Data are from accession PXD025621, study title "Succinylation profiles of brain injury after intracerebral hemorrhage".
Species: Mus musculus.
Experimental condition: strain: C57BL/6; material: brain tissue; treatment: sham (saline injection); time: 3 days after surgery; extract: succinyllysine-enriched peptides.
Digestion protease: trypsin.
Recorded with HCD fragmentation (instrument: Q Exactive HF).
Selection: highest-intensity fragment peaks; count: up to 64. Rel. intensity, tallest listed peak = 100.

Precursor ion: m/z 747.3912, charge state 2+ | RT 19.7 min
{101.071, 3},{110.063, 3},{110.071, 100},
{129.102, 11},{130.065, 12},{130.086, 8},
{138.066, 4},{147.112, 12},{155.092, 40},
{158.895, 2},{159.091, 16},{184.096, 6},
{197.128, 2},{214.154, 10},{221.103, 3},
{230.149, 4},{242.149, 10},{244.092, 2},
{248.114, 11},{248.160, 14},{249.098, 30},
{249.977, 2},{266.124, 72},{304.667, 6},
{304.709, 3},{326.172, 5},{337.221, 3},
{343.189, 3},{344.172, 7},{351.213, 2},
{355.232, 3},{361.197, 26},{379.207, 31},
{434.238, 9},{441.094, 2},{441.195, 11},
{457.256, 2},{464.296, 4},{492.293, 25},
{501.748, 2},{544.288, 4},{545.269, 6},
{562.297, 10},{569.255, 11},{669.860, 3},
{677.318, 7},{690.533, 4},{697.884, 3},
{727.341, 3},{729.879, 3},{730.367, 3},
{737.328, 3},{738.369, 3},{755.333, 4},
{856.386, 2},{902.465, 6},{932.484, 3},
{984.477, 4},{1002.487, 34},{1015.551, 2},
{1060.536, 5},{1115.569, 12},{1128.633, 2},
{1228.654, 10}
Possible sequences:
1. HQILPK(succ)DQWTK | 0.99
Mods: succinylation on K6
Precursor error: +0.3 ppm
Explained intensity: 80%
Bond coverage: 8 of 10
Protein match: Cytochrome b-c1 complex subunit 7 (Uqcrb, Q9D855)
Location: 73-83
Taxon: Mus musculus
Measured neutral mass: 1492.768 Da
Order not shown by the fragments: H1-Q2, P5-K6
Annotation:
{101.071, 3} "immonium Q",{110.063, 3} "?",{110.071, 100} "immonium H",
{129.102, 11} "y_1-H2O",{130.065, 12} "?",{130.086, 8} "y_1-NH3",
{138.066, 4} "?",{147.112, 12} "y_1",{155.092, 40} "?",
{158.895, 2} "?",{159.091, 16} "immonium W",{184.096, 6} "?",
{197.128, 2} "?",{214.154, 10} "int QI-CO",{221.103, 3} "?",
{230.149, 4} "y_2-H2O",{242.149, 10} "int QI",{244.092, 2} "int DQ",
{248.114, 11} "b_2-H2O",{248.160, 14} "y_2",{249.098, 30} "b_2-NH3",
{249.977, 2} "?",{266.124, 72} "b_2",{304.667, 6} "?",
{304.709, 3} "?",{326.172, 5} "int PK(succ)",{337.221, 3} "?",
{343.189, 3} "?",{344.172, 7} "?",{351.213, 2} "a_3",
{355.232, 3} "int QIL",{361.197, 26} "b_3-H2O",{379.207, 31} "b_3",
{434.238, 9} "y_3",{441.094, 2} "?",{441.195, 11} "int PK(succ)D",
{457.256, 2} "?",{464.296, 4} "a_4",{492.293, 25} "b_4",
{501.748, 2} "y_7++",{544.288, 4} "y_4-H2O",{545.269, 6} "y_4-NH3",
{562.297, 10} "y_4",{569.255, 11} "int PK(succ)DQ",{669.860, 3} "y_10-H2O++",
{677.318, 7} "y_5",{690.533, 4} "?",{697.884, 3} "?",
{727.341, 3} "?",{729.879, 3} "?",{730.367, 3} "?",
{737.328, 3} "?",{738.369, 3} "?",{755.333, 4} "int PK(succ)DQW",
{856.386, 2} "int PK(succ)DQWT",{902.465, 6} "?",{932.484, 3} "b_7",
{984.477, 4} "y_7-H2O",{1002.487, 34} "y_7",{1015.551, 2} "?",
{1060.536, 5} "b_8",{1115.569, 12} "y_8",{1128.633, 2} "?",
{1228.654, 10} "y_9"